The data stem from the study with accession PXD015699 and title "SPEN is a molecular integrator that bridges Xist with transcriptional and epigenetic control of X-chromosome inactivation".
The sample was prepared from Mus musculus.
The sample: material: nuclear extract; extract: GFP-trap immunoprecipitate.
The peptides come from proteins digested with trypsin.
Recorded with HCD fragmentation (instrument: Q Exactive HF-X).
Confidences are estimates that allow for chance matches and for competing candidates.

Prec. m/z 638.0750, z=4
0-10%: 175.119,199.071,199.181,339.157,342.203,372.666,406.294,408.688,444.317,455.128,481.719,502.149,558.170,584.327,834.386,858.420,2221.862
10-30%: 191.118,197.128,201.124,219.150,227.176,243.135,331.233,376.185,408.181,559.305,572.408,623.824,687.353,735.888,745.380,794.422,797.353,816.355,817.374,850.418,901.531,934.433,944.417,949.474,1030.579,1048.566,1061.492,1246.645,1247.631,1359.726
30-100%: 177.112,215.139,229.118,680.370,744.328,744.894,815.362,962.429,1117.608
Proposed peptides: {"EGRQSGEAFVELESEDDVKLALK": "very strong, 99%"}
Mods: none
Chemical formula: C109H177N29O41
Calculated monoisotopic mass: 2548.2657 Da
Error: +2.0 ppm
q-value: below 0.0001
Protein match: Heterogeneous nuclear ribonucleoprotein F (Hnrnpf, Q9Z2X1)
Location: 50-72
Organism: Mus musculus
Peak assignments: b8 = 815.362, b9 = 962.429, internal EL-CO = 215.139, y10 = 1117.608, b7 = 744.328, y12++ = 680.370, internal VE = 229.118, y13++ = 744.894, b15-NH3++ = 816.355, y10++ = 559.305, y9 = 1030.579, b8-H2O = 797.353, internal EL = 243.135, y13-H2O++ = 735.888, y14++ = 794.422, internal VE-CO = 201.124, y11++ = 623.824, y8 = 901.531, b10 = 1061.492, a9 = 934.433, y11 = 1246.645, b8++ = 408.181, y5 = 572.408, b9-H2O = 944.417, internal FVE = 376.185, y3 = 331.233, y12 = 1359.726, b9++ = 481.719, y4 = 444.317, b7++ = 372.666, internal VEL = 342.203